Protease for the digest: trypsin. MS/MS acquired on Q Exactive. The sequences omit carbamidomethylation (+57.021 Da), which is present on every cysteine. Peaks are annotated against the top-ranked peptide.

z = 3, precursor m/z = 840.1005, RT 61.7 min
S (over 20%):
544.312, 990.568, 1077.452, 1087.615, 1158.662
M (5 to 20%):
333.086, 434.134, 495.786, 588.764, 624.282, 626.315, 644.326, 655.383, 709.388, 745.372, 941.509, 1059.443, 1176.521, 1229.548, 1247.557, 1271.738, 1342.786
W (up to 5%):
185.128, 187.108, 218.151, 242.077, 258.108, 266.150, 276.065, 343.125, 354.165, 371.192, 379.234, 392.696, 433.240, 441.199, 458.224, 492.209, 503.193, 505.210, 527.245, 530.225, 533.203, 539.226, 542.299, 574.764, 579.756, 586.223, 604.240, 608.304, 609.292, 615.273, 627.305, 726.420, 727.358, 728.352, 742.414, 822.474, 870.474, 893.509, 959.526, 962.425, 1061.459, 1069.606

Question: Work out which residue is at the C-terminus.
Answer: Lysine (K).

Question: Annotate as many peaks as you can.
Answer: {"185.128": "internal AI", "187.108": "internal SV", "218.151": "y2", "258.108": "b2", "266.150": "internal APP", "276.065": "internal CD", "333.086": "internal GCD", "354.165": "b3-NH3", "371.192": "b3", "379.234": "internal IAPP", "433.240": "y4", "434.134": "internal TGCD", "441.199": "b4-NH3", "458.224": "b4", "495.786": "y9 2+", "527.245": "b5-H2O", "542.299": "internal PPALY", "544.312": "y10 2+", "626.315": "b6-H2O", "627.305": "b6-NH3", "644.326": "b6", "655.383": "internal PPALYL", "709.388": "y6", "727.358": "b7-H2O", "728.352": "b7-NH3", "745.372": "b7", "822.474": "y7", "893.509": "y8", "962.425": "b9", "990.568": "y9", "1059.443": "b10-H2O", "1069.606": "y10-H2O", "1077.452": "b10", "1087.615": "y10", "1158.662": "y11", "1176.521": "b11", "1229.548": "b12-H2O", "1247.557": "b12", "1271.738": "y12", "1342.786": "y13"}

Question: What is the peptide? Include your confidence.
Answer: QELSSVTGCDVAIAPPALYLSQAK 0.99